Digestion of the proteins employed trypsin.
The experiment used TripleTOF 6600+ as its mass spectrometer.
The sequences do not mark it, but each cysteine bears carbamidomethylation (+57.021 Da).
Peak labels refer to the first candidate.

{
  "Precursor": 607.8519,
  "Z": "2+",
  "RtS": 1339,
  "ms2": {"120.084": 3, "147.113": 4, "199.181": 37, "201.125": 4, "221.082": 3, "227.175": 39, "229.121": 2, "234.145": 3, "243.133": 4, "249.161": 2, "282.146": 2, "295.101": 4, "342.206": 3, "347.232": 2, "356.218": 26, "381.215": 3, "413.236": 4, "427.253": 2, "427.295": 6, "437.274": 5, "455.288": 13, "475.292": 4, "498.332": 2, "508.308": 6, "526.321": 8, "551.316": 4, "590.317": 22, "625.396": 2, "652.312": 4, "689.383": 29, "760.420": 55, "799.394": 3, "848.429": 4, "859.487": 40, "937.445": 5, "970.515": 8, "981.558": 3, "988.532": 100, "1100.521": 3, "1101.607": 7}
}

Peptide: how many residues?
The peptide has 11 residues.

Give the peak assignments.
147.113	y1
199.181	a2
201.125	internal LS
227.175	b2
234.145	y2
243.133	internal LE
347.232	y3
356.218	b3
413.236	internal LEVA
427.295	a4
437.274	b4-H2O
455.288	b4
475.292	y4
498.332	a5
508.308	b5-H2O
526.321	b5
551.316	y10++
590.317	y5
625.396	b6
689.383	y6
760.420	y7
859.487	y8
970.515	y9-H2O
981.558	b9
988.532	y9
1101.607	y10

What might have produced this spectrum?
LLEVAVDQLSK
Chance of being right: 99%